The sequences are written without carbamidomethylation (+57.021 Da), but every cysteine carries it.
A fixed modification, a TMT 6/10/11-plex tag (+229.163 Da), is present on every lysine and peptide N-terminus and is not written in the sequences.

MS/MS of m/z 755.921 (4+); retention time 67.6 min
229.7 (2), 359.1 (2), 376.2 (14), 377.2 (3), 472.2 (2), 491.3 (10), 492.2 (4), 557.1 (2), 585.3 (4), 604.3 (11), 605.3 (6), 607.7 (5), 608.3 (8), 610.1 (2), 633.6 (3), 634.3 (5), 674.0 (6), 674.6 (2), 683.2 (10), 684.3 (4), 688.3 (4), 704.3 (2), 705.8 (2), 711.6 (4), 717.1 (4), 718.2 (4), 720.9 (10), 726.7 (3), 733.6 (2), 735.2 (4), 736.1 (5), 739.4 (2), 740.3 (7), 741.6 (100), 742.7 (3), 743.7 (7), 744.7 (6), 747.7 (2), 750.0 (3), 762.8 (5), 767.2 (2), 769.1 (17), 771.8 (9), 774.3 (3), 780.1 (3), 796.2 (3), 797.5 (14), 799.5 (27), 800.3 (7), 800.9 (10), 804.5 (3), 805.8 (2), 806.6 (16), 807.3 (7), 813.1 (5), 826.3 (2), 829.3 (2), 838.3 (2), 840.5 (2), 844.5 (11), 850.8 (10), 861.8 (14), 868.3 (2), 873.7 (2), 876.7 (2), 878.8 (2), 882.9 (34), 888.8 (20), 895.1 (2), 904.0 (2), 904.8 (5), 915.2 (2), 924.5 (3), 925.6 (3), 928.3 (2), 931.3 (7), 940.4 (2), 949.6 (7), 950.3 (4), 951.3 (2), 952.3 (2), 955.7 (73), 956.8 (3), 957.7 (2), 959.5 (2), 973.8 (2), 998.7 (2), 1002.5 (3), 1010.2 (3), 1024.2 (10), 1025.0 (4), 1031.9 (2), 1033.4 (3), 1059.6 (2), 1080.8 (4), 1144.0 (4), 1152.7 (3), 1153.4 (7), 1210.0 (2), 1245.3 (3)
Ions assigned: no assignments
Likeliest peptide: unidentified
Precursor neutral mass: 3019.655 Da

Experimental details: Taxonomy: Homo sapiens. Recorded for this sample: material: cell line lysate. Digest: trypsin. The mass spectrometer used was Orbitrap Fusion, with CID as the fragmentation method. Fragment tolerance: 0.5 m/z.